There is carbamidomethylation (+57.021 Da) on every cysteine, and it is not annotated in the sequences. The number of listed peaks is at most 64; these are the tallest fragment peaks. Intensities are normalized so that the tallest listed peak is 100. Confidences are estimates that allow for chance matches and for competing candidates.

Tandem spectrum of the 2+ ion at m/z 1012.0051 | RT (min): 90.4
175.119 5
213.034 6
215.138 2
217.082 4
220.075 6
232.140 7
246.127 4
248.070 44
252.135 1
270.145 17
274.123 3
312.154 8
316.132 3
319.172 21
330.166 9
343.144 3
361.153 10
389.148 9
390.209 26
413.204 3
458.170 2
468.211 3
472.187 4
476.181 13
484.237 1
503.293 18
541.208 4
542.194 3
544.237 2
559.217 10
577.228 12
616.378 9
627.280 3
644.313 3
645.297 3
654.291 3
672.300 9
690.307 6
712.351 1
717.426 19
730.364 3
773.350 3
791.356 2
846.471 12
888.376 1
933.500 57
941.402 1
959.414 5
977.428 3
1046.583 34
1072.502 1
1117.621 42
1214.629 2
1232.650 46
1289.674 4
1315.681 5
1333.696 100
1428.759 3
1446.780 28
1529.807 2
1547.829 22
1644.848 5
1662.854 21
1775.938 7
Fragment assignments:
y1 175.119
y2 232.140
y3 319.172
y4 390.209
y5 503.293
y6 616.378
y7 717.426
y8 846.471
y9 933.500
y10 1046.583
y11 1117.621
y12 1232.650
y13 1333.696
y14 1446.780
y15 1547.829
y16 1662.854
y17 1775.938
b2 248.070
b3 361.153
b4 476.181
b5 577.228
b6 690.307
b7 791.356
b9 977.428
y12-H2O 1214.629
y13-H2O 1315.681
y14-H2O 1428.759
y15-H2O 1529.807
y16-H2O 1644.848
b3-H2O 343.144
b4-H2O 458.170
b5-H2O 559.217
b6-H2O 672.300
b7-H2O 773.350
b8-H2O 888.376
b9-H2O 959.414
b10-H2O 1072.502
a2 220.075
internal TL 215.138
internal DT 217.082
internal CL-CO 246.127
internal CL 274.123
internal LDT-H2O 312.154
internal LDT 330.166
internal CLD 389.148
Candidate peptides:
#1 SCLDTLTDALSETLLASGR	99%
Share of listed intensity explained: 90%
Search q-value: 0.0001
Species: Dreissena polymorpha
Residues whose order the peaks leave open: S1-C2

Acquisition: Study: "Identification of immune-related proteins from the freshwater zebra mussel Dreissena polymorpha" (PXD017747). The sample originates from Dreissena polymorpha. Protease: trypsin. The instrument in this experiment was Q Exactive HF.